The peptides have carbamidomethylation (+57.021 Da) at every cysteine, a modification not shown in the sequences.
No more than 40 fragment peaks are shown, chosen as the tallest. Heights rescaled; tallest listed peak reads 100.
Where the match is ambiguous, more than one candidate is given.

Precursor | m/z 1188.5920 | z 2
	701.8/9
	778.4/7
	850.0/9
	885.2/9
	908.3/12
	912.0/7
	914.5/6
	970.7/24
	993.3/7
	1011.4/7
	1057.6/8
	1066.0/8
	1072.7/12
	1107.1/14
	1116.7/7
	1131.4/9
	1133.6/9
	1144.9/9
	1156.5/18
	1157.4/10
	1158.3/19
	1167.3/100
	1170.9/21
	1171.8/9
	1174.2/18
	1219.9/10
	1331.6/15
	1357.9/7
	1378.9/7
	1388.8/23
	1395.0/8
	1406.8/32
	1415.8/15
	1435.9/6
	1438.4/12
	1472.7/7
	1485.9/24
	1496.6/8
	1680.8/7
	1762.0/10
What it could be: {"[+43.0058]-TASLQAFEHQSYPLEELIEK": "long shot"}
Explained peaks:
* 970.7 = y8
* 1133.6 = y9
* 1156.5 = b10
* 1157.4 = b10 13C
* 1378.9 = a12
* 1388.8 = b12-H2O
* 1406.8 = b12
* 1485.9 = y12
* 1762.0 = y14

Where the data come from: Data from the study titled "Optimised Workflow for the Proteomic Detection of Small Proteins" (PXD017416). The biological source of the sample is Bacillus subtilis subsp. subtilis str. 168. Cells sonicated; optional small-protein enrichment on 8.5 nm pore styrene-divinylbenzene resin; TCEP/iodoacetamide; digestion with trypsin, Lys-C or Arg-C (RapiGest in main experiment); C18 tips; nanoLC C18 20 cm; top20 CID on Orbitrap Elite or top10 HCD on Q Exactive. Sample conditions: strain: 168 trp+; material: cells; extract: Lys-C digest; method: LTQ Orbitrap Elite, CID. The sample was digested using trypsin. Fragment ions were generated by CID. Fragment m/z values are accurate only to about 0.5.